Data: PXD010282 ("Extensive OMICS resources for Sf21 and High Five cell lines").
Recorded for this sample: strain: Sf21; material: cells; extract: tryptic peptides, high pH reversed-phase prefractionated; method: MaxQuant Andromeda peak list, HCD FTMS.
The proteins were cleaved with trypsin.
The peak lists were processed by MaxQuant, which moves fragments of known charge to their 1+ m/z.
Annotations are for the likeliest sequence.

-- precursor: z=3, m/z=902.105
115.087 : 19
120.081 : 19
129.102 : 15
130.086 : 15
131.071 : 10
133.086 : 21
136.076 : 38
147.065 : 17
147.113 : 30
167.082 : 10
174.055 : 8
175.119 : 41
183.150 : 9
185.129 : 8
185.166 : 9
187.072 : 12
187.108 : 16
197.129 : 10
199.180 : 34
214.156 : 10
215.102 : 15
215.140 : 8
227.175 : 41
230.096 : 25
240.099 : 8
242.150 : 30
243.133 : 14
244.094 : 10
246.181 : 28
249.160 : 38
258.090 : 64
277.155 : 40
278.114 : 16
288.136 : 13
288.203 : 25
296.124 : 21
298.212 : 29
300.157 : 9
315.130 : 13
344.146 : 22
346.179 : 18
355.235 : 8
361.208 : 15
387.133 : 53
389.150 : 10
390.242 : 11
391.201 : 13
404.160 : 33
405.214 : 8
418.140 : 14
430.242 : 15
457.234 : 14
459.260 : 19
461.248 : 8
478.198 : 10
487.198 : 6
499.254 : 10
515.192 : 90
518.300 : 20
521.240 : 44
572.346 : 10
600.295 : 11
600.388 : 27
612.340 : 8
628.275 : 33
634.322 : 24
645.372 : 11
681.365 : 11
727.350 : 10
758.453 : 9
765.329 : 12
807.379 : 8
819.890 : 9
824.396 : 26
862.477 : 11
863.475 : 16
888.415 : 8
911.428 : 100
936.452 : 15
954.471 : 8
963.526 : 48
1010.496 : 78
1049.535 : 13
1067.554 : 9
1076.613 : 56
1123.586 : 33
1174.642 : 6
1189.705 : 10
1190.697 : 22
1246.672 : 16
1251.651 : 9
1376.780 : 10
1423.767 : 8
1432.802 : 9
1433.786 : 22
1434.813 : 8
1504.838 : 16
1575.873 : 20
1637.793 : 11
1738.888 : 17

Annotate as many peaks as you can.
147.113: y1 +K, 246.181: y2 +V, 361.208: y3 +D, 521.240: y4 +C(+57.02), 634.322: y5 +L, 824.396: y6 +W(+3.99), 911.428: y7 +S, 1010.496: y8 +V, 1123.586: y9 +L, 1251.651: y10 +Q, 1637.793: y13 +PC(+57.02)E, 277.155: b2 +YL, 390.242: b3 +L, 518.300: b4 +Q, 681.365: b5 +Y, 954.471: b8 +GES, 1067.554: b9 +I, 129.102: y1-H2O, 130.086: y1-NH3, 807.379: y6-NH3, 936.452: b8-H2O, 1049.535: b9-H2O, 249.160: a2, 355.235: internal LLQ, 387.133: internal PC(+57.02)E, 389.150: internal LC(+57.02)D, 391.201: internal SW(+3.99)L, 405.214: internal LQY, 418.140: internal C(+57.02)EQ, 478.198: internal QYGE, 515.192: internal PC(+57.02)EQ, 628.275: internal PC(+57.02)EQL, 727.350: internal PC(+57.02)EQLV, 136.076: immonium Y

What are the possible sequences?
YLLQYGESIPC(+57.02)EQLVSW(+3.99)LC(+57.02)DVK, 0.90

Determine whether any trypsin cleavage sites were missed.
The peptide contains none.

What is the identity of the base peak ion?
m/z 911.428 is assigned as y7, that is, the last 7 residues (SWLCDVK), charge 1+.

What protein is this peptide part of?
Proteasome subunit alpha type-4 (SFRICE_003436, A0A2H1WB52, Spodoptera frugiperda), residues 333 to 354; the same sequence is also encoded elsewhere (other genes: 3).